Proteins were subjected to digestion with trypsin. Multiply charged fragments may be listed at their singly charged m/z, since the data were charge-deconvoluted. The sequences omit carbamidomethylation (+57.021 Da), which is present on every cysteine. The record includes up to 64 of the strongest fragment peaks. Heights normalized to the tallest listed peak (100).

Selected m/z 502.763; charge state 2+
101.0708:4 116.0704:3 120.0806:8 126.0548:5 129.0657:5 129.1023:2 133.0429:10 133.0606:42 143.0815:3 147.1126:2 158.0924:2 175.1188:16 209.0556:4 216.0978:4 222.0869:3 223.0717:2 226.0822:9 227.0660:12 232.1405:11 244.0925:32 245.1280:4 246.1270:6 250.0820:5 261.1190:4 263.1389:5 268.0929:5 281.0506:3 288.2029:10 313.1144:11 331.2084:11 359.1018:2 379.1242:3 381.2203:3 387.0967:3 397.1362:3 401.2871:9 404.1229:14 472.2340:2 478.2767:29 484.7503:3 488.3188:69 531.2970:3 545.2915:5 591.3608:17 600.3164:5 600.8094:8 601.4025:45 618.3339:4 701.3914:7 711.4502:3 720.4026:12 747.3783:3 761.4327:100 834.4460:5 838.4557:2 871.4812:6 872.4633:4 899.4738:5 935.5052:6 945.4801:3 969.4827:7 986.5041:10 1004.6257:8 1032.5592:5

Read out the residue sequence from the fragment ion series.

The precursor's neutral mass is 1003.511 Da, given m/z 502.763 and charge 2+.

The y-ion series, read from the C-terminus, with a start of 19.018 (water plus a proton):
y1 175.1188: +156.1010 = R
y2 288.2029: +113.0841 = L/I
y3 401.2871: +113.0842 = L/I
y4 488.3188: +87.0317 = S
y5 601.4025: +113.0837 = L/I
y6 761.4327: +160.0302 = C(+57.02)
Subtract the last y ion from the whole peptide (MH+): 243.09 = tentatively D + Q, or E + N, or G + W, order unknown

For the b series, read from the N-terminus and start from a proton (1.007):
b2 244.0925: +243.0852 = tentatively D + Q, or E + N, or G + W, order unknown
b3 404.1229: +160.0304 = C(+57.02)

From these steps alone: <gap 243.0852>CLSLLR. Any L could be I.

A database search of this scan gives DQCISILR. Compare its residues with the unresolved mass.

The gap of 243.0852 is DQ, calculated 243.086.
The peptide's calculated mass is 1003.512 Da.

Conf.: confident
Peaks accounted for:
  101.0708 immonium Q
  133.0429 immonium C(cam)
  158.0924 y1-NH3
  175.1188 y1
  216.0978 a2
  226.0822 b2-H2O
  227.0660 b2-NH3
  244.0925 b2
  288.2029 y2
  381.2203 y6²⁺
  387.0967 b3-NH3
  401.2871 y3
  404.1229 b3
  488.3188 y4
  601.4025 y5
  761.4327 y6
  871.4812 y7-H2O
  872.4633 y7-NH3